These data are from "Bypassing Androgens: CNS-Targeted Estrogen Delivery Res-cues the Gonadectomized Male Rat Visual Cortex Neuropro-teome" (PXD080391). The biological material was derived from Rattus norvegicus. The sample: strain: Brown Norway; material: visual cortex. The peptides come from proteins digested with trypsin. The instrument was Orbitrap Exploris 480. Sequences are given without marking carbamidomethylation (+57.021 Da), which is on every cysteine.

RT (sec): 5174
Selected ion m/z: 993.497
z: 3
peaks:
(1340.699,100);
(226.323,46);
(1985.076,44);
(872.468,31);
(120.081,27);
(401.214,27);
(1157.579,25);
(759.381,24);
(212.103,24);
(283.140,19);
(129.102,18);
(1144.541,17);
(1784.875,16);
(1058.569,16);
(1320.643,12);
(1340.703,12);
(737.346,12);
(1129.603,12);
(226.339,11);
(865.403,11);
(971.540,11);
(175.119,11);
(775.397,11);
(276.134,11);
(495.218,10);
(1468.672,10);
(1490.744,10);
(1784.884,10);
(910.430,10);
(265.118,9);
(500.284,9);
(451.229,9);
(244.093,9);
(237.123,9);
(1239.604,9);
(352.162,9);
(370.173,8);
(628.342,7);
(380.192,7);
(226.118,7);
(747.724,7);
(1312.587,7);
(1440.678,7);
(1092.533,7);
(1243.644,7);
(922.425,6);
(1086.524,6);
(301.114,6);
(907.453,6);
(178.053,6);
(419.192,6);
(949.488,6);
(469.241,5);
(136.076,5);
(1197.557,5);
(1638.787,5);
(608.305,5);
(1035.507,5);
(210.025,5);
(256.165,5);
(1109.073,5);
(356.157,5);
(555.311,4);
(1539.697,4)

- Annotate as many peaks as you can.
  120.081 (Imm-F) | 175.119 (y(1)) | 212.103 (internal PN) | 244.093 (internal QD) | 276.134 (internal FQ) | 283.140 (internal PNA) | 301.114 (internal NAD) | 370.173 (internal PNAS) | 380.192 (y(6)++) | 401.214 (y(3)) | 469.241 (internal PNASV) | 495.218 (internal PPNAD) | 500.284 (y(4)) | 608.305 (internal PPNADL) | 628.342 (y(5)) | 759.381 (y(6)) | 872.468 (y(7)) | 907.453 (b(9)) | 971.540 (y(8)) | 1035.507 (b(10)) | 1058.569 (y(9)) | 1092.533 (b(11)) | 1129.603 (y(10)) | 1157.579 (y(21)++) | 1239.604 (b(12)) | 1243.644 (y(11)) | 1340.699 (y(12)) | 1539.697 (b(15)) | 1638.787 (b(16))

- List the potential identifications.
  VAPPNADLEQGFQDGVPNASVIMQVPER
Confidence in the match: secure, 99%

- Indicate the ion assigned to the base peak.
  The peak at m/z 1340.699 comes from y(12), that is, the last 12 residues (PNASVIMQVPER), charge 1+.

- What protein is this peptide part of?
  Mitochondrial fission factor (Mff, Q4KM98), residues 29 to 56; it is shared, with other genes numbering 1.